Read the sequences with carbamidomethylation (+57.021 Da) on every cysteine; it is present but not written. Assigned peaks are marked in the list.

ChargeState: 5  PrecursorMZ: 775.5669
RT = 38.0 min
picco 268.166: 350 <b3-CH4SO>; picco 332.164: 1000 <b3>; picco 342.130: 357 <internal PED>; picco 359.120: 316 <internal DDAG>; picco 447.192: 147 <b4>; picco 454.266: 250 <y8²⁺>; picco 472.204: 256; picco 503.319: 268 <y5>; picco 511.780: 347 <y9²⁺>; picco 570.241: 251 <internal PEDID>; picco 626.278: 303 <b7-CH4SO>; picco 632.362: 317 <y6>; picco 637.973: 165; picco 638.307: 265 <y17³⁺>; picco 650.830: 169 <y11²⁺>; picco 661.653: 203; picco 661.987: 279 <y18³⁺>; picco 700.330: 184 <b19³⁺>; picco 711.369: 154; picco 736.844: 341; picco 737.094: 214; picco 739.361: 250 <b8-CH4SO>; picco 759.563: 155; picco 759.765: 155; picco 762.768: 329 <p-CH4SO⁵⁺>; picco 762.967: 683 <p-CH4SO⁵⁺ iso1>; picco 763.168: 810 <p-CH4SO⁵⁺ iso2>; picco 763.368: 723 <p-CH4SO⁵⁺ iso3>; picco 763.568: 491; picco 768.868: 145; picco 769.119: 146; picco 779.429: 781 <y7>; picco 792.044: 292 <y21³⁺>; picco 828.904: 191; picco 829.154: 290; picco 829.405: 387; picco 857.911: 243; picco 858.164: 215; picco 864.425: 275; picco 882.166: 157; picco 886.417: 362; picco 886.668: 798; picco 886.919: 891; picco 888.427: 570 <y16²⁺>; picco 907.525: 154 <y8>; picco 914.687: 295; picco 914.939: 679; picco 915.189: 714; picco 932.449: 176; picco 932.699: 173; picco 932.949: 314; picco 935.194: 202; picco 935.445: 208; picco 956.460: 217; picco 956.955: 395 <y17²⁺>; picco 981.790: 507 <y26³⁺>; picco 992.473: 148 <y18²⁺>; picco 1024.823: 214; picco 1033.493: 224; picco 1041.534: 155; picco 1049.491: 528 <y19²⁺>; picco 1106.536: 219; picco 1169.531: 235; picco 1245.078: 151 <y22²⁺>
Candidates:
- M(+15.99)AIDDAGIKPEDIDYINAHGTSTEYN(+0.98)DKFETAAIK, highly likely
PTMs: oxidation on M1 and deamidation on N26; Calculated monoisotopic mass: 3872.7938 Da; Mass error: +1.1 ppm; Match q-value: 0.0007; Protein match: 3-oxoacyl-[acyl-carrier-protein] synthase 2 (Cthe_0932, A3DDY7); Species: Acetivibrio thermocellus; Neutral mass: 3872.798 Da

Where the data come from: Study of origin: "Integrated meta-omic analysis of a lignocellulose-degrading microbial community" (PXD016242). Recorded for this sample: organism: SEM1b microbial consortium (Ruminiclostridium thermocellum, Coprothermobacter proteolyticus, Methanothermobacter thermautotrophicus and others); material: cells from culture; medium: spruce cellulose medium; time: 23 h. The digestion used trypsin. Fragmentation was carried out by HCD, with Q Exactive as the instrument.